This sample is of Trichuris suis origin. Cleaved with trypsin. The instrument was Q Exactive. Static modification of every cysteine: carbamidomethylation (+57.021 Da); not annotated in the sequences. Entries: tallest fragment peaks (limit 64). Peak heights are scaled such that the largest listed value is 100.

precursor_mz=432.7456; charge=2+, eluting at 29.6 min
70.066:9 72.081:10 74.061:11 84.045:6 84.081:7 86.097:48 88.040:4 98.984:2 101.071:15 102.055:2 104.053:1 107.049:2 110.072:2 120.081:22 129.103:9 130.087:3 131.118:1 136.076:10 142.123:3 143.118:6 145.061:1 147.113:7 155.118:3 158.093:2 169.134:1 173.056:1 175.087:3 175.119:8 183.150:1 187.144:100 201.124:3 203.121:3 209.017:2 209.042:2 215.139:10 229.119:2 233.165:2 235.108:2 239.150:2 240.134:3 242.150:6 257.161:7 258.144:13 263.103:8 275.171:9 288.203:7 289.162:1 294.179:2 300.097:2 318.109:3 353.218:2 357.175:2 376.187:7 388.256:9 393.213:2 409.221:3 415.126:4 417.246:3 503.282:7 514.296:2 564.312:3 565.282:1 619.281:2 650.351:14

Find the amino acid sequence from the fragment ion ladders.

Charge 2+ and m/z 432.7456 put the neutral mass of the precursor at 863.477 Da.

For the y series, read from the C-terminus and start from water plus a proton (19.018):
y1 147.113: +128.095 = K
y2 275.171: +128.058 = Q
y3 388.256: +113.085 = L/I
y4 503.282: +115.026 = D
y5 650.351: +147.069 = F
Last y -> MH+ (whole peptide): 214.13 = possibly L/I + T

What the steps support is <214.13>FDLQK; they leave the rest open. Leu and Ile weigh the same, so both are written L.

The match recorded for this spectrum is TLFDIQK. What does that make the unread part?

- TL: calculated 214.132, observed 214.13
Total: 863.475 Da calculated, 863.477 Da from the precursor.

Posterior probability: 0.99
Assigned peaks: 74.061: a1; 84.045: immonium Q-NH3; 84.081: immonium K-NH3; 86.097: immonium L/I; 88.040: immonium D; 101.071: immonium Q; 120.081: immonium F; 129.103: y1-H2O; 130.087: y1-NH3; 147.113: y1; 187.144: a2; 201.124: internal DI-CO; 215.139: b2; 229.119: internal DI; 235.108: internal FD-CO; 242.150: internal IQ; 257.161: y2-H2O; 258.144: y2-NH3; 263.103: internal FD; 275.171: y2; 357.175: internal DIQ; 376.187: internal LFD; 388.256: y3; 503.282: y4; 650.351: y5